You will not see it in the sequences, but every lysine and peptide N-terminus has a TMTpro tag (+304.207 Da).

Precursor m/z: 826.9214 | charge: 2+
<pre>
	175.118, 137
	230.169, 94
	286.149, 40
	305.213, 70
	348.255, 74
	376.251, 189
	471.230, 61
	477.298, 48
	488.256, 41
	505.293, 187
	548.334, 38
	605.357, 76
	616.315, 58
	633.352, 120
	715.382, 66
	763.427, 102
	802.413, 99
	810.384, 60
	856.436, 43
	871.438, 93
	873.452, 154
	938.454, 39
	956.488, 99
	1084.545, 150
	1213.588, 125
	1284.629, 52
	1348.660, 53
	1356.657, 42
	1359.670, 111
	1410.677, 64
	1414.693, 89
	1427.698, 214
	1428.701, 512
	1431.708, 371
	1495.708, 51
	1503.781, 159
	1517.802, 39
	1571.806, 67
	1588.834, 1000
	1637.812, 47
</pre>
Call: AEQM[Oxidation]ASVQNAQR, secure
Mods: oxidation on M4
Calculated monoisotopic mass: 1651.8273 Da
Intensity explained: 36%
Bonds covered: 9 of 11
Organism: Mus musculus
Fragment annotation:
175.118 y1
488.256 y4
616.315 y5
715.382 y6
802.413 y7
873.452 y8
376.251 b1
505.293 b2
633.352 b3
938.454 b6
286.149 y2-17
471.230 y4-17
956.488 y9-64
1084.545 y10-64
1213.588 y11-64
348.255 a1
477.298 a2
605.357 a3
305.213 tag ion

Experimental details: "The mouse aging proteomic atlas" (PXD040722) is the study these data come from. The material is from Mus musculus. Sample details: strain: C57BL/6J; genotype: wild type; mixed in run: ages 6, 15, 24 and 30 months. The enzyme used for digestion was trypsin. Data were collected on Orbitrap Fusion Lumos.